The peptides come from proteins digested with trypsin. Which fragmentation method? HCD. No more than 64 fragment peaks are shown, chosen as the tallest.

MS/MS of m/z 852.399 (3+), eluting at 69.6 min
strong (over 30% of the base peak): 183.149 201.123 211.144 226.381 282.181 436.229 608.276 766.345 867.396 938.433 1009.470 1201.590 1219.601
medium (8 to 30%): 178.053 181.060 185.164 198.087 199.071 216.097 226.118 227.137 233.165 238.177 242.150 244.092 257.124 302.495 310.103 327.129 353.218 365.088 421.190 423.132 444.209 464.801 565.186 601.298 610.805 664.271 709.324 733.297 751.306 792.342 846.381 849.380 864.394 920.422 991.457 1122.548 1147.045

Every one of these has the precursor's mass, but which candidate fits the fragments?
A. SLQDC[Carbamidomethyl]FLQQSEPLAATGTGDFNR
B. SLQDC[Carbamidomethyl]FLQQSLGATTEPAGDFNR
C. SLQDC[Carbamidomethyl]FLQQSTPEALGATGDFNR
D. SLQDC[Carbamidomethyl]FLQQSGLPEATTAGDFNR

A, namely SLQDC[Carbamidomethyl]FLQQSEPLAATGTGDFNR. In terms of matched b and y ions, the counts are 13 for A, 6 for B, 7 for C and 6 for D.

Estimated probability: 99%
Matched peaks: 436.229 y_3+; 608.276 y_5+; 709.324 y_6+; 766.345 y_7+; 867.396 y_8+; 938.433 y_9+; 1009.470 y_10+; 1122.548 y_11+; 1219.601 y_12+; 201.123 b_2+; 444.209 b_4+; 751.306 b_6+; 864.394 b_7+; 849.380 y_8-H2O+; 920.422 y_9-H2O+; 991.457 y_10-H2O+; 1201.590 y_12-H2O+; 601.298 y_12-H2O++; 733.297 b_6-H2O+; 183.149 internal PL-CO; 198.087 internal QS-H2O; 211.144 internal PL; 216.097 internal QS; 242.150 internal LQ; 244.092 internal QD; 257.124 internal QQ; 282.181 internal PLA; 353.218 internal PLAA; 421.190 internal C[Carbamidomethyl]FL; 423.132 internal DC[Carbamidomethyl]F